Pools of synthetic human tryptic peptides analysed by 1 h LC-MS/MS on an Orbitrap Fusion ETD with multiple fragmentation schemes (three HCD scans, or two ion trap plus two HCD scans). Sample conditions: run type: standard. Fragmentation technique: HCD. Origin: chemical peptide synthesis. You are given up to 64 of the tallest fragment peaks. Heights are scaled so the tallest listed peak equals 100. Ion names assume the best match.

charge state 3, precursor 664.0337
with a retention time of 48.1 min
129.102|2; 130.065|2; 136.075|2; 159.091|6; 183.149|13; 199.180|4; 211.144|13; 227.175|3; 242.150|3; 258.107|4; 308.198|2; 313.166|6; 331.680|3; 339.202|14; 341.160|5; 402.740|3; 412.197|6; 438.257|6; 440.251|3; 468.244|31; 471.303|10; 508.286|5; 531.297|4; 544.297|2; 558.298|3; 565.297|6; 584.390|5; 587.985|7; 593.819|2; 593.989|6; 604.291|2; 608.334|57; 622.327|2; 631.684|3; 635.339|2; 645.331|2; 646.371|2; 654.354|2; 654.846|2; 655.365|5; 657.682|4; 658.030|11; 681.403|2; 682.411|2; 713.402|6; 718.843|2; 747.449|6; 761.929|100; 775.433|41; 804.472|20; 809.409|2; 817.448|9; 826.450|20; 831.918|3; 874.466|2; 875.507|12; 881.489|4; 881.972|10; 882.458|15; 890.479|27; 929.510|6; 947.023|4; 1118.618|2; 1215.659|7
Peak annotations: y(4)+ = 471.30 | y(5)+ +L = 584.39 | y(6)+ +Y = 747.45 | y(7)+ +G = 804.47 | y(7)++ = 402.74 | y(8)+ +A = 875.51 | y(8)++ = 438.26 | y(9)++ +W = 531.30 | y(10)+ +G = 1118.62 | y(11)+ +P = 1215.66 | y(11)++ = 608.33 | y(13)++ +PI = 713.40 | y(14)++ +P = 761.93 | y(15)++ +E = 826.45 | y(16)++ +Q = 890.48 | y(16)+++ = 593.99 | y(17)++ +L = 947.02 | y(17)+++ = 631.68 | b(2)+ +PL = 211.14 | b(3)+ +Q = 339.20 | b(4)+ +E = 468.24 | b(5)+ +P = 565.30 | b(7)+ +PI = 775.43 | b(9)+ +PG = 929.51 | y(1)-H2O+ = 129.10 | y(15)-H2O++ = 817.45 | y(16)-NH3++ = 881.97 | a(2)+ = 183.15 | a(4)+ = 440.25 | parent-H2O+++ = 658.03 | internal-LQ = 242.15 | internal-QE = 258.11 | internal-PPI = 308.20 | internal-PGW = 341.16 | internal-PGWA = 412.20 | immonium Y = 136.08 | immonium W = 159.09
Proposed peptides:
1) PLQEPPIPGWAGYLPRAK: 99%
Modified residues: none
Precursor mass error: -2.2 ppm
Share of listed intensity explained: 84%